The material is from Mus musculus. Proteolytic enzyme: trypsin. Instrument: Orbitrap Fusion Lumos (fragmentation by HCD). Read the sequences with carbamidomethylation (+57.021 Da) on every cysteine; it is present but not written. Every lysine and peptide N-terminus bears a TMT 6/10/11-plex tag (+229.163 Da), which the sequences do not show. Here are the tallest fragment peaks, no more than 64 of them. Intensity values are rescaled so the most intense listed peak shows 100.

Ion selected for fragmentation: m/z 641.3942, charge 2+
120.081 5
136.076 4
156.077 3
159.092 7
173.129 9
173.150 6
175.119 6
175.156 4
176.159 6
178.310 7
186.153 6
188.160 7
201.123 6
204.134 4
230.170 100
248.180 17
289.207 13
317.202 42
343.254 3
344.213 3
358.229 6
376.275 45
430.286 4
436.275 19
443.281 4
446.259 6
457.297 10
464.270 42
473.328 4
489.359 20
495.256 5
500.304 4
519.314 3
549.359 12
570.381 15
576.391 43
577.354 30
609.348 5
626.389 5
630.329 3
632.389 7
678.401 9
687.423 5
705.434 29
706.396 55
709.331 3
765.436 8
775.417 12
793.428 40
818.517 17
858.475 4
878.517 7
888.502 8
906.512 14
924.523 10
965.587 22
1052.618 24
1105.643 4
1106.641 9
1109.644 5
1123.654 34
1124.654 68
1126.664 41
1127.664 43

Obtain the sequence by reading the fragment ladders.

Precursor (2+) at m/z 641.3942: neutral mass 1280.774 Da.

y series read C-terminus first; origin at water plus a proton (19.018):
y1 376.275: +357.257 = K(+229.16)
y2 489.359: +113.084 = L/I
y3 576.391: +87.032 = S
y4 705.434: +129.043 = E
y5 818.517: +113.083 = L/I
y6 965.587: +147.070 = F
Mass difference, last y ion to MH+: 316.19 = S with the terminal +229.16

For the b series, read from the N-terminus and start from a proton (1.007):
b1 317.202: +316.195 = S with the terminal +229.16
b2 464.270: +147.068 = F
b3 577.354: +113.084 = L/I
b4 706.396: +129.042 = E
b5 793.428: +87.032 = S
b6 906.512: +113.084 = L/I
Going from the last b ion to the whole peptide (MH+ minus water): 357.26 = K(+229.16)

Peptide match SFLESLK; calc. mass 1280.775 Da. The mass differences alone cannot distinguish L from I.

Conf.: very strong
Fragment matches: 120.081 (imm(F)), 173.129 (int. SL-CO), 201.123 (int. SL), 230.170 (tag ion), 289.207 (a1+), 317.202 (b1+), 344.213 (y4-H2O++), 376.275 (y1+), 436.275 (a2+), 446.259 (b2-H2O+), 464.270 (b2+), 489.359 (y2+), 549.359 (a3+), 576.391 (y3+), 577.354 (b3+), 632.389 (precursor-H2O++), 678.401 (a4+), 687.423 (y4-H2O+), 705.434 (y4+), 706.396 (b4+), 765.436 (a5+), 775.417 (b5-H2O+), 793.428 (b5+), 818.517 (y5+), 878.517 (a6+), 888.502 (b6-H2O+), 906.512 (b6+), 965.587 (y6+)